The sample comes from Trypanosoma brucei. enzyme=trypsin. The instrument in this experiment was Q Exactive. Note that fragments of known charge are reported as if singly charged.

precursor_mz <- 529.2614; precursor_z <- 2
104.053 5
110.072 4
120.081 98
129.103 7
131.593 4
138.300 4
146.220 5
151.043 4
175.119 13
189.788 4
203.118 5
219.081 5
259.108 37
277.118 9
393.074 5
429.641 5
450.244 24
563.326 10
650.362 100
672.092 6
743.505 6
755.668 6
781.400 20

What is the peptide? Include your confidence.
[+42.0106]-SFMSLFQR, 0.99

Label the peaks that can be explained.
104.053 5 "immonium M"
110.072 4 "none"
120.081 98 "immonium F"
129.103 7 "none"
131.593 4 "none"
138.300 4 "none"
146.220 5 "none"
151.043 4 "none"
175.119 13 "y(1)"
189.788 4 "none"
203.118 5 "none"
219.081 5 "int MS"
259.108 37 "b(2)-H2O"
277.118 9 "b(2)"
393.074 5 "none"
429.641 5 "none"
450.244 24 "y(3)"
563.326 10 "y(4)"
650.362 100 "y(5)"
672.092 6 "none"
743.505 6 "none"
755.668 6 "none"
781.400 20 "y(6)"

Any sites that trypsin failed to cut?
None present.